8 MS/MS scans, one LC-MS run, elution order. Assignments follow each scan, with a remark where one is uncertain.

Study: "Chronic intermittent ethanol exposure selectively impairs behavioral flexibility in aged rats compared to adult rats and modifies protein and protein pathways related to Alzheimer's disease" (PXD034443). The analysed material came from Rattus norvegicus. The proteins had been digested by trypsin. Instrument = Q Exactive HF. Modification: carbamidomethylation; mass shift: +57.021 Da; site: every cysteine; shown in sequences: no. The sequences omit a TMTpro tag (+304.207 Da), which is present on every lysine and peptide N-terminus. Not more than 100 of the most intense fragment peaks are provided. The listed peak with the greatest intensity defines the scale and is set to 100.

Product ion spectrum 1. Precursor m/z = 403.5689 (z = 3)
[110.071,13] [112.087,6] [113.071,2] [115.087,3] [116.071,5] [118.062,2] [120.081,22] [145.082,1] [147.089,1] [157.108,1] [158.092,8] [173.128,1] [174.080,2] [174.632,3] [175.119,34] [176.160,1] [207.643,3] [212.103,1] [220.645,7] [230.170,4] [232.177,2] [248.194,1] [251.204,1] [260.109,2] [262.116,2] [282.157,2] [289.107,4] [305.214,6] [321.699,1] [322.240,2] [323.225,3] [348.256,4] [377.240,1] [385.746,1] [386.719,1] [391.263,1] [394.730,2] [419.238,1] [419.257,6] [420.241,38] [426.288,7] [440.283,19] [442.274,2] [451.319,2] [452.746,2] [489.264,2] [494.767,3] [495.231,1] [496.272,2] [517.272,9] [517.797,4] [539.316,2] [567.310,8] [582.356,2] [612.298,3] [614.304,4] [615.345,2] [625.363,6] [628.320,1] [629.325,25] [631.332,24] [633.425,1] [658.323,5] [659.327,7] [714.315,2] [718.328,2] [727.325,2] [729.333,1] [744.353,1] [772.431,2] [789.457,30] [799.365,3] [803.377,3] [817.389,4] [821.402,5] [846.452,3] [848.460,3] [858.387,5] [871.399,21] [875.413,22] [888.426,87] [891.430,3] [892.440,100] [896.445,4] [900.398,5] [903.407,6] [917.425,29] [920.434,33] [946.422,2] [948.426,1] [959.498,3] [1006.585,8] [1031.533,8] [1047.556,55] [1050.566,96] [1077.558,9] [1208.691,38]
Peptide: unidentified

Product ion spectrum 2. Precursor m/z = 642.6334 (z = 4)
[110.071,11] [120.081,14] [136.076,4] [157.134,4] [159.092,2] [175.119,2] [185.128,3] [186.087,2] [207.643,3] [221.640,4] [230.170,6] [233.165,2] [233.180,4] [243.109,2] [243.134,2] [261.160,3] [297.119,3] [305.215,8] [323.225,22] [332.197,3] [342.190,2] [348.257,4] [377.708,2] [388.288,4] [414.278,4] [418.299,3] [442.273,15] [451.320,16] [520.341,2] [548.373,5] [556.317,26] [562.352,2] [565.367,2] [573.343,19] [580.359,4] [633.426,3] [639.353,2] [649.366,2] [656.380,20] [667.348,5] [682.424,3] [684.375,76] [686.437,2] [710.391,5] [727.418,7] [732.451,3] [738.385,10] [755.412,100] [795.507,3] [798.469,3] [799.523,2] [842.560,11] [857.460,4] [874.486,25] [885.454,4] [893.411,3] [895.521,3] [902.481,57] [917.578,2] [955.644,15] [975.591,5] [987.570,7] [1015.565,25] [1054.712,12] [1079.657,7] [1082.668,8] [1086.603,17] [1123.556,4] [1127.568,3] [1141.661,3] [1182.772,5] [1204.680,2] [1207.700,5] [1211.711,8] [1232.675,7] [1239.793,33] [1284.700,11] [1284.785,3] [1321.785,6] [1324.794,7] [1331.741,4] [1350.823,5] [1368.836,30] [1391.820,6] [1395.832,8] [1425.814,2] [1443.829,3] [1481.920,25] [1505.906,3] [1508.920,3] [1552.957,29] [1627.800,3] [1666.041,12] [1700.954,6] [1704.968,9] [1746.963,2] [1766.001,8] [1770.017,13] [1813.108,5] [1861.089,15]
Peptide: no confident match

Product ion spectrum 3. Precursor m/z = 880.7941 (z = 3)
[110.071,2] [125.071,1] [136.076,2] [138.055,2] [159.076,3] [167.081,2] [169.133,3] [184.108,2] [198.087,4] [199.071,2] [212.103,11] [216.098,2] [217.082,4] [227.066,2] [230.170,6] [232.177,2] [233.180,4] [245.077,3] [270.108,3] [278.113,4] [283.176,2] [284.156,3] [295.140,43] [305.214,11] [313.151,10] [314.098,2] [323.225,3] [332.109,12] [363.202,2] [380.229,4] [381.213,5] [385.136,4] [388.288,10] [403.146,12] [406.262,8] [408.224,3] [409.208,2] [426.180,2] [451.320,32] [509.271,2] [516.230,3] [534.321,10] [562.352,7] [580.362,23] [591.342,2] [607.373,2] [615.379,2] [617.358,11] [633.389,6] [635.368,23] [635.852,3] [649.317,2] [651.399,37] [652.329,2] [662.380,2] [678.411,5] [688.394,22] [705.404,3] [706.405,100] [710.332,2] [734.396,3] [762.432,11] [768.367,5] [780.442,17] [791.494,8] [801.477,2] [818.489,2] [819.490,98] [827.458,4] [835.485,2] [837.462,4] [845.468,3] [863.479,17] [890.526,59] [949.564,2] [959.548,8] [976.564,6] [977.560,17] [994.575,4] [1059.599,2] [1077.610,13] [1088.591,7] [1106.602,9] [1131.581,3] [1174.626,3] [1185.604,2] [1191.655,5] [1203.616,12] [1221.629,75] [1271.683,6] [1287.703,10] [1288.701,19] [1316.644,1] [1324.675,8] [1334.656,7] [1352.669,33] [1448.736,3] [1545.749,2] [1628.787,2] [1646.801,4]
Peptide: none found

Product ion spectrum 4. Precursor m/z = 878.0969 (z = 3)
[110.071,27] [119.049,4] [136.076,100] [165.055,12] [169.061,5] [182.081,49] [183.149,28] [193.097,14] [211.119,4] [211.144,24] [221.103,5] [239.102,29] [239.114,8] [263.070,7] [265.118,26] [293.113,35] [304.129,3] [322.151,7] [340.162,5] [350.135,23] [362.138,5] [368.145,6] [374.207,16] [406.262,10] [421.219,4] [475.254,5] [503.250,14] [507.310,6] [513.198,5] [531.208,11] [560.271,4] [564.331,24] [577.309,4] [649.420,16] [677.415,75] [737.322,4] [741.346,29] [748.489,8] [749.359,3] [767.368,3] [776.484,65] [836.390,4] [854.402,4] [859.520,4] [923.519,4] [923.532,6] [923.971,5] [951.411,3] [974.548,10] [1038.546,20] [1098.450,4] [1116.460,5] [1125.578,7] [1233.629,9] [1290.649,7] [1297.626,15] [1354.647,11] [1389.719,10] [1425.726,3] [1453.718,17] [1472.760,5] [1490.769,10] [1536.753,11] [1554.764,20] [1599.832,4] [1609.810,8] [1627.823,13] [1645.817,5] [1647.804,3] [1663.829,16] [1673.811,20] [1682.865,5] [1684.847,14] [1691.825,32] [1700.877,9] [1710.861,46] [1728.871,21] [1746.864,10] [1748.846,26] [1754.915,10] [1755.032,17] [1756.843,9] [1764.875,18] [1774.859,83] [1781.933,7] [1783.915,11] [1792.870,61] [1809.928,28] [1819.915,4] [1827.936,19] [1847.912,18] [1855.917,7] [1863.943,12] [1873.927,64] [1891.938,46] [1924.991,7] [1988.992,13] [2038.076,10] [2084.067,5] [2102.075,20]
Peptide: unidentified

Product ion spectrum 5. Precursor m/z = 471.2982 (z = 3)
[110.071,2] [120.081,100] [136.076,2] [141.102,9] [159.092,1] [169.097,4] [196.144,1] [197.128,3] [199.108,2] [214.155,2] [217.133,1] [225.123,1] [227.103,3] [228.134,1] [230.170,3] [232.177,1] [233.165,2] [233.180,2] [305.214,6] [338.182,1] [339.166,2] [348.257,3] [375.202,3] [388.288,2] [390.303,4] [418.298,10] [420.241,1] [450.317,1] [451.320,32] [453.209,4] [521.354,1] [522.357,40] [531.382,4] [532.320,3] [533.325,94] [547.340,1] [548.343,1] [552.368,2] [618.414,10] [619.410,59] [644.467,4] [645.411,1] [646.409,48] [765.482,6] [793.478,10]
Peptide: IDIFPAK (high)
Intensity explained: 87%
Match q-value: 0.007
Order not fixed by the main ion series: none
Interpreted peaks: [(120.081, "F immonium"), (141.102, "internal PA-CO"), (169.097, "internal PA"), (305.214, "tag ion"), (390.303, "a1"), (418.298, "b1"), (451.320, "y1"), (522.357, "y2"), (533.325, "b2"), (618.414, "a3"), (619.410, "y3"), (646.409, "b3"), (765.482, "a4"), (793.478, "b4")]

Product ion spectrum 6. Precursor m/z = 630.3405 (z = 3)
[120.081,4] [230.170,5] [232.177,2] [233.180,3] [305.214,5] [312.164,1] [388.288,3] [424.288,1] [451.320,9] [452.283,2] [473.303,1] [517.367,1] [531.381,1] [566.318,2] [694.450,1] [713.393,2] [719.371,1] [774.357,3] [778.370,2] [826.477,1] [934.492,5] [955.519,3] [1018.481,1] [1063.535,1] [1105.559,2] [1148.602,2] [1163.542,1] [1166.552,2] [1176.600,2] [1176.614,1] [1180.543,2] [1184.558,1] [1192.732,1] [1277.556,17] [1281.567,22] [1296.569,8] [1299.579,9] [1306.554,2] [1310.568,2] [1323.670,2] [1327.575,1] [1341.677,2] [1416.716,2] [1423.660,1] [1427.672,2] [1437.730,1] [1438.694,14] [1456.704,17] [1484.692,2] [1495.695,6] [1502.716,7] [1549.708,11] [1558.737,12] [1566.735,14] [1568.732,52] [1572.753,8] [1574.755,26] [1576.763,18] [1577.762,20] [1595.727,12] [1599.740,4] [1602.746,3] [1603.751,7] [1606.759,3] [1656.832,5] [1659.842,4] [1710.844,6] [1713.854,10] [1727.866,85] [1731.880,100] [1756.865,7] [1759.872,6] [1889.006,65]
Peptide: unidentified

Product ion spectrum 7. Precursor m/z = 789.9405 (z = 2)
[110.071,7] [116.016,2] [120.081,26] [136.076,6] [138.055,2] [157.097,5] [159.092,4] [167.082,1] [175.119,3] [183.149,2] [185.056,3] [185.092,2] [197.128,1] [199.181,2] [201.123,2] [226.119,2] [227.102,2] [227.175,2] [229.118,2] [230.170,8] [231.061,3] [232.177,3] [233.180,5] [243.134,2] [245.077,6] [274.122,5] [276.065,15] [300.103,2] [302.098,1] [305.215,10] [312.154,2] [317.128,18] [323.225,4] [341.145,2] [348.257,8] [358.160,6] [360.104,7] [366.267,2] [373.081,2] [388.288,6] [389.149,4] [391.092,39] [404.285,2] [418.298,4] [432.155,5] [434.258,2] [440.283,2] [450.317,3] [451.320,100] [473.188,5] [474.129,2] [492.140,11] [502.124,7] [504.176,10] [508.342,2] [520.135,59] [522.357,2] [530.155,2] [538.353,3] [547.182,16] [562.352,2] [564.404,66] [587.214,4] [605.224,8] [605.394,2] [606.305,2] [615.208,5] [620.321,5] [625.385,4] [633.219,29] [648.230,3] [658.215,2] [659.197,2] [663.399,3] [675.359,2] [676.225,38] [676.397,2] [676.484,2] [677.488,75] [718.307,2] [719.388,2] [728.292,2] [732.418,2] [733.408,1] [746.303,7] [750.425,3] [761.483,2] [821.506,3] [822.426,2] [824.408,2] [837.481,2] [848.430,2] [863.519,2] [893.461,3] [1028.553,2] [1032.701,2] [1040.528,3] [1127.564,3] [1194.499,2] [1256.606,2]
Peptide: unidentified

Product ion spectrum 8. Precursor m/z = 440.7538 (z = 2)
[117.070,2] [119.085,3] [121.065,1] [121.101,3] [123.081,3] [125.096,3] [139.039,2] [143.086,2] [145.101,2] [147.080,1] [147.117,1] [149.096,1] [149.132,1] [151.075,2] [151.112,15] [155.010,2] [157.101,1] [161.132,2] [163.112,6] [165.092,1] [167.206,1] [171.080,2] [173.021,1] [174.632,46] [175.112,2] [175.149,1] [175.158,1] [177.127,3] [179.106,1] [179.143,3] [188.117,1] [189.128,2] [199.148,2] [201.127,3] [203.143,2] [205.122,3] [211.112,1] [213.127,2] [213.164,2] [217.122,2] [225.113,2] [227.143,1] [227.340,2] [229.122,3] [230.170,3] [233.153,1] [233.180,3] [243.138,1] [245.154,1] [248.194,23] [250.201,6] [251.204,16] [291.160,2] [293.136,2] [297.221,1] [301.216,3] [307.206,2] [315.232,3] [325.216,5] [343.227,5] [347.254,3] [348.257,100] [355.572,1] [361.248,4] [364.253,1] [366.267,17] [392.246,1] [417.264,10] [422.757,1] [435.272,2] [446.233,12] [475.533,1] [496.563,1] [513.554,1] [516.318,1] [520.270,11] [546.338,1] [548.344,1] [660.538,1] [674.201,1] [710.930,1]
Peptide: unassigned